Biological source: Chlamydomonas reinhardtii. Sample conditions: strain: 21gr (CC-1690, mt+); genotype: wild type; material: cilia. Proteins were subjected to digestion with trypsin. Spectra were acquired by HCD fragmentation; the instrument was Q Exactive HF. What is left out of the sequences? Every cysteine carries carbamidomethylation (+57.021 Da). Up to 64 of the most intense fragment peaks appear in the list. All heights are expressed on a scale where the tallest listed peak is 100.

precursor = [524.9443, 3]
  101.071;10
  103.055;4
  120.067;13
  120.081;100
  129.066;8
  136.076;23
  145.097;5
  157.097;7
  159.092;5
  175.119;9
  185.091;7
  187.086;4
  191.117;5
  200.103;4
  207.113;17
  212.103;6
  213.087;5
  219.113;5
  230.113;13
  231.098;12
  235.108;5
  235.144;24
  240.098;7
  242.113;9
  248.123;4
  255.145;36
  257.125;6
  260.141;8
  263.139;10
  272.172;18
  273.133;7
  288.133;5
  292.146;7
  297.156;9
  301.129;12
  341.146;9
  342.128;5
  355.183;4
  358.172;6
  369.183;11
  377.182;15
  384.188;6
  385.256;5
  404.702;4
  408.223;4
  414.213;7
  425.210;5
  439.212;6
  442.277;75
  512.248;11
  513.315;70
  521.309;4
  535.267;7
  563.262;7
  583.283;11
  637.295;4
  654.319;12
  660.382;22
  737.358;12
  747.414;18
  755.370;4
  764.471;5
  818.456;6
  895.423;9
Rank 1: SPAQQAATASFAGLPR
Est. probability: 0.99
Formula: C68H109N21O22
Monoisotopic mass: 1571.8056 Da
Error: +3.5 ppm
Bond coverage: 13 of 15
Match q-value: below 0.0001
From protein: Uncharacterized protein (CHLRE_08g375050v5, A8IZF3)
Species: Chlamydomonas reinhardtii
Residues whose order the peaks leave open: S1-P2, A3-Q4
Peak identities:
mz,ion
101.07,immonium Q
120.08,immonium F
129.07,int(AG)
157.10,a2
175.12,y1
185.09,b2
191.12,int(FA-CO)
200.10,int(AQ)
207.11,int(SF-CO)
219.11,int(FA)
235.11,int(SF)
255.15,y2-NH3
257.13,int(QQ)
272.17,y2
297.16,int(PAQ)
377.18,int(ASFA)
384.19,b4
385.26,y3
442.28,y4
512.25,b5
513.32,y5
583.28,b6
637.30,b7-NH3
654.32,b7
660.38,y6
737.36,b8-H2O
747.41,y7
755.37,b8
818.46,y8
895.42,b10-H2O